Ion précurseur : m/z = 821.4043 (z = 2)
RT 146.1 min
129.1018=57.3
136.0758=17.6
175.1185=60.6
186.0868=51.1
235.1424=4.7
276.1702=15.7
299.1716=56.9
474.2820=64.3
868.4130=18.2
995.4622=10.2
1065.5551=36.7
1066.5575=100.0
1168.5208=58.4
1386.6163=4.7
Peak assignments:
mz,ion
175.12,y1 +R
474.28,y3 +WI
995.46,y8
1386.62,y11 +EYV
1168.52,b10
136.08,immonium Y
Putative peptide: VREYVGGYEDWIR
How sure: probable, 90%
Modified residues: none
Chemical formula: C75H108N20O22
Calculated mass: 1640.7947 Da
Precursor mass error: -0.4 ppm
Backbone bonds with an ion: 4 of 12
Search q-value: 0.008
Protein match: ATP-binding protein Uup (uup, Q88L06)
Location: 514-526
Species: Pseudomonas putida
Neutral mass: 1640.794 Da

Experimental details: Sample species: Pseudomonas putida KT2440. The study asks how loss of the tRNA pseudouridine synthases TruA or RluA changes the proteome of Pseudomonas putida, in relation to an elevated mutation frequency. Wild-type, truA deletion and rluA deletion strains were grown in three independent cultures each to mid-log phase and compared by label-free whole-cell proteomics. Recorded for this sample: strain: PaW85 (KT2440 isogenic); material: whole cells; genotype: wild type; medium: M9 glucose + casamino acids; time: mid-log phase. The peptides come from proteins digested with trypsin. Mass spectrometer used: LTQ Orbitrap XL.